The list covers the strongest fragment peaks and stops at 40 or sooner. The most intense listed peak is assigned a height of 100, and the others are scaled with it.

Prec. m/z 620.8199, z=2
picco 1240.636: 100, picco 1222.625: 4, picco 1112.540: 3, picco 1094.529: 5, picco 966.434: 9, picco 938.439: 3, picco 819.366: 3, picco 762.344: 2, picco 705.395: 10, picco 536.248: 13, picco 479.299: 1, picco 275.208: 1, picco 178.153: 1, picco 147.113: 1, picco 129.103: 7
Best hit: RTYDPEGFKK
Assignment confidence: almost certain
Modifications: none; Elemental formula: C56H85N15O17; Calculated monoisotopic mass: 1239.6248 Da; Error: +0.4 ppm; Precursor neutral mass: 1239.625 Da; Residues whose order the peaks leave open: R1-D4, P5-E6
Assigned peaks: y1-H2O = 129.103; y1 = 147.113; y2 = 275.208; y4 = 479.299; b4 = 536.248; y6 = 705.395; b6 = 762.344; b7 = 819.366; a8 = 938.439; b8 = 966.434; b9 = 1094.529; prec = 1240.636

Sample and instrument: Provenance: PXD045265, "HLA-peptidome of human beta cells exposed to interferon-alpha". The sample under study is from Homo sapiens. Sample details: strain: ECN90 beta-cell line; material: pancreatic beta cells; treatment: interferon-alpha; fraction: odd HPLC fractions pool. No protease digestion was performed before the peptides were measured. Note that the instrument was Q Exactive HF.